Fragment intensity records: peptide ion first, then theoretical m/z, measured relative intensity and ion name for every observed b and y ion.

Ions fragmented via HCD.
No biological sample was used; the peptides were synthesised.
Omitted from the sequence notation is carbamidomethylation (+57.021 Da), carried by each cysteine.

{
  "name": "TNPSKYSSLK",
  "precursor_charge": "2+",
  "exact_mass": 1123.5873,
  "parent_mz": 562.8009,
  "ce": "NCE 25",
  "peakList": [[147.113, 5, "y(1)"], [216.098, 43, "b(2)"], [347.229, 1, "y(3)"], [434.261, 3, "y(4)"], [455.256, 100, "y(8)++"], [512.277, 10, "y(9)++"], [597.324, 8, "y(5)"], [725.419, 3, "y(6)"], [812.451, 5, "y(7)"], [909.504, 79, "y(8)"], [978.489, 2, "b(9)"]]
}

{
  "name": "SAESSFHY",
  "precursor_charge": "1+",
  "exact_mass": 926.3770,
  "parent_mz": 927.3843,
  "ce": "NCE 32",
  "peakList": [[159.076, 7, "b(2)"], [288.119, 9, "b(3)"], [319.140, 100, "y(2)"], [462.183, 6, "b(5)"], [466.208, 15, "y(3)"], [553.241, 6, "y(4)"], [640.273, 10, "y(5)"], [746.310, 19, "b(7)"]]
}

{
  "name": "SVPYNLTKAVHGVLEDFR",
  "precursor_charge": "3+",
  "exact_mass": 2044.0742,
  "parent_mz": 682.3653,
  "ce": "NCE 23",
  "peakList": [[187.108, 21, "b(2)"], [322.187, 57, "y(2)"], [799.936, 14, "y(14)++"], [835.431, 7, "y(7)"], [862.454, 57, "b(16)++"], [929.994, 100, "y(16)++"]]
}

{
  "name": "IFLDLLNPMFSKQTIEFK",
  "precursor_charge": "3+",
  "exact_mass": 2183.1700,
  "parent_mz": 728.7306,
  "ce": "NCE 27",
  "peakList": [[147.113, 4, "y(1)"], [261.160, 56, "b(2)"], [294.181, 10, "y(2)"], [374.244, 5, "b(3)"], [423.224, 5, "y(3)"], [489.271, 9, "b(4)"], [536.308, 3, "y(4)"], [602.355, 5, "b(5)"], [637.356, 1, "y(5)"], [678.355, 24, "y(11)++"], [735.376, 21, "y(12)++"], [765.414, 3, "y(6)"], [791.919, 28, "y(13)++"], [848.461, 19, "y(14)++"], [893.509, 3, "y(7)"], [905.974, 47, "y(15)++"], [962.516, 100, "y(16)++"], [980.541, 4, "y(8)"], [1036.050, 23, "y(17)++"], [1127.609, 5, "y(9)"], [1355.703, 17, "y(11)"], [1469.746, 5, "y(12)"]]
}

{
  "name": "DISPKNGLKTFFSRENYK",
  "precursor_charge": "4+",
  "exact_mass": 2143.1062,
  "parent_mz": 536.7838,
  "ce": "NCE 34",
  "peakList": [[147.113, 81, "y(1)"], [229.118, 35, "b(2)"], [310.176, 9, "y(2)"], [440.563, 4, "y(10)+++"], [472.235, 10, "y(7)++"], [531.291, 10, "b(14)+++"], [535.279, 5, "y(13)+++"], [545.769, 8, "y(8)++"], [574.305, 7, "b(15)+++"], [577.977, 23, "y(14)+++"], [596.293, 24, "y(9)++"], [610.328, 69, "y(15)+++"], [639.339, 100, "y(16)+++"], [655.341, 5, "b(6)"], [660.341, 15, "y(10)++"], [712.362, 12, "b(7)"], [745.394, 16, "y(12)++"], [802.415, 38, "y(13)++"], [866.462, 15, "y(14)++"], [943.463, 9, "y(7)"], [1090.532, 6, "y(8)"], [1191.579, 5, "y(9)"]]
}

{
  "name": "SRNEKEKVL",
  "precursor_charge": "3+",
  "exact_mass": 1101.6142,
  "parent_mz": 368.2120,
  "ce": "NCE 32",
  "peakList": [[132.102, 100, "y(1)"], [231.170, 19, "y(2)"], [244.140, 53, "b(2)"], [358.183, 89, "b(3)"], [359.265, 26, "y(3)"], [372.685, 40, "b(6)++"], [436.733, 80, "b(7)++"], [486.267, 39, "b(8)++"], [487.226, 99, "b(4)"], [488.308, 32, "y(4)"], [615.321, 75, "b(5)"], [744.363, 78, "b(6)"], [872.458, 15, "b(7)"]]
}

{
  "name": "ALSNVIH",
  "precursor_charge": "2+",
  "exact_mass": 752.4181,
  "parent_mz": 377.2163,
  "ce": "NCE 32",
  "peakList": [[156.077, 100, "y(1)"], [185.128, 19, "b(2)"], [269.161, 42, "y(2)"], [368.229, 8, "y(3)"], [482.272, 8, "y(4)"], [569.304, 53, "y(5)"], [682.388, 3, "y(6)"]]
}

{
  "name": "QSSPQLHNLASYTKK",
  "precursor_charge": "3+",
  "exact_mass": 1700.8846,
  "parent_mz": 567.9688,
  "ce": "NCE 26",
  "peakList": [[147.113, 15, "y(1)"], [216.098, 15, "b(2)"], [275.208, 4, "y(2)"], [303.130, 4, "b(3)"], [313.679, 6, "y(5)++"], [349.198, 7, "y(6)++"], [376.255, 6, "y(3)"], [400.183, 2, "b(4)"], [405.740, 1, "y(7)++"], [446.717, 1, "b(8)++"], [462.761, 5, "y(8)++"], [531.291, 26, "y(9)++"], [539.319, 9, "y(4)"], [587.833, 23, "y(10)++"], [626.351, 50, "y(5)"], [651.862, 15, "y(11)++"], [697.388, 42, "y(6)"], [700.388, 100, "y(12)++"], [743.904, 60, "y(13)++"], [778.384, 5, "b(7)"], [787.420, 31, "y(14)++"], [810.472, 8, "y(7)"], [924.515, 16, "y(8)"], [1061.574, 5, "y(9)"]]
}

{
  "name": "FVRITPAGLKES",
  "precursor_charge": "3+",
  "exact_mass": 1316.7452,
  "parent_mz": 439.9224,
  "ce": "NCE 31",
  "peakList": [[106.050, 6, "y(1)"], [202.126, 4, "b(3)++"], [247.144, 6, "b(2)"], [258.668, 3, "b(4)++"], [309.192, 20, "b(5)++"], [351.195, 44, "y(7)++"], [357.719, 21, "b(6)++"], [363.187, 46, "y(3)"], [403.245, 30, "b(3)"], [476.271, 8, "y(4)"], [516.329, 23, "b(4)"], [533.293, 60, "y(5)"], [536.311, 4, "y(10)++"], [585.846, 4, "y(11)++"], [604.330, 49, "y(6)"], [617.377, 100, "b(5)"], [701.383, 29, "y(7)"], [785.467, 3, "b(7)"], [842.488, 5, "b(8)"]]
}

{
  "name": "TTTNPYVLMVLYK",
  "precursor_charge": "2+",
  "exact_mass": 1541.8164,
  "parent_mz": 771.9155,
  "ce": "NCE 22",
  "peakList": [[147.113, 4, "y(1)"], [203.103, 21, "b(2)"], [304.150, 3, "b(3)"], [310.176, 8, "y(2)"], [418.193, 24, "b(4)"], [423.260, 12, "y(3)"], [515.246, 2, "b(5)"], [522.329, 6, "y(4)"], [563.322, 32, "y(9)++"], [620.344, 12, "y(10)++"], [653.369, 11, "y(5)"], [670.868, 16, "y(11)++"], [678.309, 2, "b(6)"], [721.392, 3, "y(12)++"], [766.453, 21, "y(6)"], [777.378, 3, "b(7)"], [865.522, 8, "y(7)"], [890.462, 1, "b(8)"], [1021.502, 1, "b(9)"], [1028.585, 8, "y(8)"], [1120.571, 2, "b(10)"], [1125.638, 100, "y(9)"], [1233.655, 1, "b(11)"], [1239.681, 19, "y(10)"], [1340.728, 19, "y(11)"]]
}